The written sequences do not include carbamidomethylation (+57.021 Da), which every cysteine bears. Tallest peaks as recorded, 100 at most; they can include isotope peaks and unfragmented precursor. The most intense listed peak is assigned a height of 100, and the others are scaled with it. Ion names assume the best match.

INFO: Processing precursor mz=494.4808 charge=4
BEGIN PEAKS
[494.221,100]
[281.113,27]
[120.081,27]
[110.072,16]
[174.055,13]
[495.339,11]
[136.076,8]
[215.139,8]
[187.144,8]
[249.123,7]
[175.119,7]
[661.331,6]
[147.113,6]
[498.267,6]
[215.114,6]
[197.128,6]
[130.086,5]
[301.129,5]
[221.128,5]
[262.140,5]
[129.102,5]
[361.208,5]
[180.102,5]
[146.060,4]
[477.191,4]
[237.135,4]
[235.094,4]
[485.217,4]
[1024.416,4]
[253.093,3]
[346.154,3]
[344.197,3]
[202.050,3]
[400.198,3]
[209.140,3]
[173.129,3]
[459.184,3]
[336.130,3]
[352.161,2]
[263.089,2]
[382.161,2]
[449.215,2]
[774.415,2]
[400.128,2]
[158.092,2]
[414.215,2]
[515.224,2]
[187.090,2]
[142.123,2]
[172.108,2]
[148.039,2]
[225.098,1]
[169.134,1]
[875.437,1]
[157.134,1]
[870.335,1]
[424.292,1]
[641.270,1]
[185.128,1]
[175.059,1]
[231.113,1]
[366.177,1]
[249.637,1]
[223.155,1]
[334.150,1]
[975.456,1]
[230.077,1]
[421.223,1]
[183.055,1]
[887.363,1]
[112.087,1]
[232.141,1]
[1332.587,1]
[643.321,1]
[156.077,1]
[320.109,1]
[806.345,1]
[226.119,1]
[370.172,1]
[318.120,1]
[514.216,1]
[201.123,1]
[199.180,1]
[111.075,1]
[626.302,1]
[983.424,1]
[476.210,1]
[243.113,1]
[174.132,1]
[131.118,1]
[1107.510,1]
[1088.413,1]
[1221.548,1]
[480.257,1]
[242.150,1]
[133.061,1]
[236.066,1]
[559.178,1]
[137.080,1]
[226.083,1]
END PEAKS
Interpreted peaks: y1 +K at 147.113; y2 +D at 262.140; y3 +V at 361.208; y4 +H at 498.267; y4²⁺ at 249.637; y5 +Y at 661.331; y6 +L at 774.415; y8 +DW(diox) at 1107.510; y9 +N at 1221.548; b5 at 626.302; b8 +QND at 983.424; y1-H2O at 129.102; y1-NH3 at 130.086; y4-H2O at 480.257; y5-H2O at 643.321; y7-NH3 at 975.456; y10-NH3 at 1332.587; b2-CH4SO at 197.128; b4-CH4SO at 449.215; internal HVD at 352.161; internal DHI at 366.177; internal M(ox)DH at 400.128; internal YHV at 400.198; internal LYH at 414.215; internal YHVD at 515.224; Imm-H at 110.072; Imm-Y at 136.076; Imm-H isotope at 111.075; Imm-Y isotope at 137.080
Proposed peptide: IM(ox)DHIQNDW(diox)LYHVDK
Match confidence: fairly confident
Alternative assignments: n/a
Elemental formula: C87H127N23O28S
Precursor mass error: -0.0 ppm
Intensity explained: 22%
Backbone bonds with an ion: 10 of 14
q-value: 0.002
Observed mass: 1973.894 Da
Residues whose order the peaks leave open: I1-I5

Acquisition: The study covers Spodoptera frugiperda and Trichoplusia ni. Sample conditions: strain: Sf21; material: cells; extract: tryptic peptides, high pH reversed-phase prefractionated; method: MaxQuant Andromeda peak list, HCD FTMS. Peptides were generated by digestion with trypsin. The peak lists were processed by MaxQuant, which moves fragments of known charge to their 1+ m/z.